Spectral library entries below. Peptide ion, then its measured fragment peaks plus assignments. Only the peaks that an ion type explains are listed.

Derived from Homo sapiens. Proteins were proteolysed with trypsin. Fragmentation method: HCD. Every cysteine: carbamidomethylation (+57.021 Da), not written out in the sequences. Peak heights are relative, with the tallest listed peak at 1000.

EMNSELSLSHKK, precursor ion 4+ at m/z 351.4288
110.071 | 208 <immonium H>
129.102 | 466 <y1-H2O>
130.086 | 180 <y1-NH3>
147.112 | 244 <y1>
243.079 | 256 <b2-H2O>
250.152 | 68 <y4++>
257.196 | 119 <y2-H2O>
261.089 | 177 <b2>
275.206 | 277 <y2>
306.695 | 232 <y5++>
338.179 | 63 <int LSH>
341.203 | 132 <y6-H2O++>
353.191 | 266 <int SHK>
357.121 | 254 <b3-H2O>
375.130 | 113 <b3>
397.747 | 68 <y7-H2O++>
406.751 | 448 <y7++>
425.215 | 60 <int SLSH>
444.151 | 273 <b4-H2O>
462.166 | 126 <b4>
462.270 | 124 <y8-H2O++>
462.768 | 126 <y8-H2O++ isotope>
499.296 | 1000 <y4>
612.381 | 329 <y5>
699.414 | 483 <y6>
Reliability: 0.99